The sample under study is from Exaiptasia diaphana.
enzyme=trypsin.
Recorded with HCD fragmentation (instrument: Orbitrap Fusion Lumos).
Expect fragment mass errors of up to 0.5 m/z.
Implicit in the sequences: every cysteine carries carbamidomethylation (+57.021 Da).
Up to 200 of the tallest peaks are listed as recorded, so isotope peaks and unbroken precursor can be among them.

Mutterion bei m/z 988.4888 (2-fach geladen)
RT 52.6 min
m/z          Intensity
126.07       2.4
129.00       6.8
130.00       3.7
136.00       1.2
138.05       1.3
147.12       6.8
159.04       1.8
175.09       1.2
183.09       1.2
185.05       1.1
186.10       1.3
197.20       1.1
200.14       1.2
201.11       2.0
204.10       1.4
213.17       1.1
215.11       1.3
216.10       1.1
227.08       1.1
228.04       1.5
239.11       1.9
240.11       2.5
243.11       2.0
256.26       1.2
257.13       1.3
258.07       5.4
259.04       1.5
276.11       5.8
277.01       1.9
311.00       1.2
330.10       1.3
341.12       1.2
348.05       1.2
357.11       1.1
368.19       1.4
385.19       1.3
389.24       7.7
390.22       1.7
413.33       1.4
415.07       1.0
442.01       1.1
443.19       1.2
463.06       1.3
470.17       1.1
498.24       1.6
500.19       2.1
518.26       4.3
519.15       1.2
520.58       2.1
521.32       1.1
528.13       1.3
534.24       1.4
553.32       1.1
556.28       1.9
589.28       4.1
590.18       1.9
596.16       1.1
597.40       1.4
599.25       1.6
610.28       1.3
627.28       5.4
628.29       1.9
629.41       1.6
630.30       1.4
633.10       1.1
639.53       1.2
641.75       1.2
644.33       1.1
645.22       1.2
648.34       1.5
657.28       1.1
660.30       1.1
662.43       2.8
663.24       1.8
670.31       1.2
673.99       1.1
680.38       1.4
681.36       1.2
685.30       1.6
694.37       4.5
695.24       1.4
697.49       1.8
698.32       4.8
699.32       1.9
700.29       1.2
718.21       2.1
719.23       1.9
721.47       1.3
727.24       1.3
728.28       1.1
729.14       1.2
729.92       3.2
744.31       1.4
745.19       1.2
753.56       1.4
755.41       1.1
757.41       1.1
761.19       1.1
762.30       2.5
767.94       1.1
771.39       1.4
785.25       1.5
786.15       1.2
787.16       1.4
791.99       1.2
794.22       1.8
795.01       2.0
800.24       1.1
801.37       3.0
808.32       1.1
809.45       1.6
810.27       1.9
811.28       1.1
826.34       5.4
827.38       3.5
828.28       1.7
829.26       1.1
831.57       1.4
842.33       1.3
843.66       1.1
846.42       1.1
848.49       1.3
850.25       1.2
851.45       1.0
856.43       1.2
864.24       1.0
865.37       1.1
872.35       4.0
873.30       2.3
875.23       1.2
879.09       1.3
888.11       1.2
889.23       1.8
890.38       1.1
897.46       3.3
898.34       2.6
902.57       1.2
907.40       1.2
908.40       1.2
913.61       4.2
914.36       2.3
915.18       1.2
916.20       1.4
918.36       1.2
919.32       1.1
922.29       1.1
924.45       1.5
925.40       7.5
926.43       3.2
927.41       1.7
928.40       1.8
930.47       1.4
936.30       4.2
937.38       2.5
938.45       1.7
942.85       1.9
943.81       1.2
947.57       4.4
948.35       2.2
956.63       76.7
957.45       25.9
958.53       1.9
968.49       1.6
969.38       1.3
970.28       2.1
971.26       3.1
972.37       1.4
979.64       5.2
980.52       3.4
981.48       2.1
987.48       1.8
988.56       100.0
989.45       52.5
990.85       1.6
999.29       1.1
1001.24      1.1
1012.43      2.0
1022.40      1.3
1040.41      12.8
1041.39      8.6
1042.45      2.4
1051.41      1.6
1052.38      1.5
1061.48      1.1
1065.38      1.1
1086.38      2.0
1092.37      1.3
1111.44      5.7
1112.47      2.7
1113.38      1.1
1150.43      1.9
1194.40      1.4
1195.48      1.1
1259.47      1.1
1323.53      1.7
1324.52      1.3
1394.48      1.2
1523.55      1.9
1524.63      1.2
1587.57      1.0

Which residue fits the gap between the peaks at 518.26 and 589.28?
gap=71.02; residue=alanine (A); residue mass=71.04

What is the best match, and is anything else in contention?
{"VRELEAQVDAM[Oxidation]EAELEK": "99%"}

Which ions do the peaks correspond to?
1040.41 b9
1041.39 b9 isotope
389.24 y3
925.40 b8
129.00 y1-H2O
147.12 y1
276.11 y2
1111.44 b10
258.07 y2-H2O
826.34 b7
627.28 b5
698.32 b6
518.26 y4
936.30 y8
589.28 y5
827.38 b7 isotope
897.46 a8
926.43 b8 isotope
1112.47 b10 isotope
937.38 y8 isotope
500.19 y4-H2O
718.21 y6
699.32 b6 isotope
239.11 b2-NH3
590.18 y5 isotope
628.29 b5 isotope
1150.43 y10
390.22 y3 isotope
1051.41 y9
599.25 a5
809.45 b7-NH3
498.24 b4
519.15 y4 isotope

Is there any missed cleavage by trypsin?
Cleavage was missed after R2, for a total of 1.

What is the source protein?
Tropomyosin (A0A913Y901), residues 204 to 220.